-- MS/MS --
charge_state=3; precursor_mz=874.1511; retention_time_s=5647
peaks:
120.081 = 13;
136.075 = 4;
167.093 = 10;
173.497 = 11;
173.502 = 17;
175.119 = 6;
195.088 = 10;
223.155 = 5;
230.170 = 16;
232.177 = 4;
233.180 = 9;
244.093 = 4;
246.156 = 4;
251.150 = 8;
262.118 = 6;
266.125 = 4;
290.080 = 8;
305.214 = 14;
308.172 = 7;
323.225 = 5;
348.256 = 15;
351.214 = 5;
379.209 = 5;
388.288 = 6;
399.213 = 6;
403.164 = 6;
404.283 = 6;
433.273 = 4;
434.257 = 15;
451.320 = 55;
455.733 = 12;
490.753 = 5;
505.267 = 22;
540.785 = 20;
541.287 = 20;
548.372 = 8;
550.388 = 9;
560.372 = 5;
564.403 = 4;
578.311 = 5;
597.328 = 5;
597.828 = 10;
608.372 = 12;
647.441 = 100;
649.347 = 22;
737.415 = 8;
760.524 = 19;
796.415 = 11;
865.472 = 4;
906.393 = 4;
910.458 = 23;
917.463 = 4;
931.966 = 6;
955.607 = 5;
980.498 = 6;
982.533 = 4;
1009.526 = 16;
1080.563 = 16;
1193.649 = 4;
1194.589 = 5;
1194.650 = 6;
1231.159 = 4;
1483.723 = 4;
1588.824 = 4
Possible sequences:
1. [TMTpro]-ESGAFNVALC[Carbamidomethyl]ELAGHLPVK[TMTpro] - 99%
Modified residues: a TMTpro tag on the N-terminus, carbamidomethylation on C10 and a TMTpro tag on K19
Chemical formula: C105[13C]14H192N26[15N]4O33S
Precursor mass error: -1.0 ppm
Backbone bonds with an ion: 12 of 18
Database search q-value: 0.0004
From protein: GDP-D-glucose phosphorylase 1 (Gdpgp1, A0A8I5Y6P3)
Organism: Rattus norvegicus
Observed mass: 2619.431 Da
Order not fixed by the main ion series: S2-G3, C10-H15
Annotation: 647.441: y3, 451.320: y1, 910.458: b6, 649.347: b4, 760.524: y4, 1080.563: b8, 1009.526: b7, 434.257: b1, 305.214: cleaved tag, 120.081: immonium F, 796.415: b5, 167.093: int. GH-CO, 195.088: int. GH, 550.388: y2, 251.150: int. HL, 290.080: int. C[Carbamidomethyl]E, 308.172: int. GHL, 262.118: int. FN, 1194.650: b9 isotope, 403.164: int. LC[Carbamidomethyl]E, 578.311: b3, 379.209: int. LAGH, 223.155: int. HL-CO, 1193.649: b9, 266.125: int. AGH

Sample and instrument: The sample was sourced from Rattus norvegicus. Digest: trypsin. Measured on Orbitrap Fusion (HCD).